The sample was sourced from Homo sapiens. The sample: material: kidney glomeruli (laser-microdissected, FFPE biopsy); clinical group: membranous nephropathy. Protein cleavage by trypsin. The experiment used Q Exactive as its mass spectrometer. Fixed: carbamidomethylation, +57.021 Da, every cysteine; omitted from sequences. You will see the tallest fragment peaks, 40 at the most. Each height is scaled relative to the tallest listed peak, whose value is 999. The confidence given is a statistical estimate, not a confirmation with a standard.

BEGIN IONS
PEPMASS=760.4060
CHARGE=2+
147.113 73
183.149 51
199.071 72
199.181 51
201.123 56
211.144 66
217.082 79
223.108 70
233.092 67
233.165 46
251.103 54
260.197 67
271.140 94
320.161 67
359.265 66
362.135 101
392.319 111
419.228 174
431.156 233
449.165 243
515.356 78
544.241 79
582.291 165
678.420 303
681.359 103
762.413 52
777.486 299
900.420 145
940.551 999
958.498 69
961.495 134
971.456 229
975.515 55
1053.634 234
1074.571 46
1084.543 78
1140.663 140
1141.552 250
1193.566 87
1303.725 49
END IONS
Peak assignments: 147.113: y(1), 199.071: b(2)-H2O, 201.123: internal SI, 217.082: b(2), 223.108: internal SY-CO, 233.092: internal SY-H2O, 251.103: internal SY, 260.197: y(2), 320.161: internal YK(fo), 359.265: y(3), 362.135: b(3)-H2O, 419.228: internal VYK(fo), 449.165: b(4)-H2O, 515.356: y(4), 582.291: internal YVYK(fo), 678.420: y(5), 777.486: y(6), 940.551: y(7), 1053.634: y(8), 1140.663: y(9), 1303.725: y(10)
Proposed peptide: ESYSIYVYK(fo)VLK [probable, 90%]
Modified residues: formylation on K9; Molecular formula: C73H110N14O21; Theoretical neutral mass: 1518.7970 Da; Mass error: +0.3 ppm; Bond coverage: 10 of 11; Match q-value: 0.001; Order taken from the database: E1-S2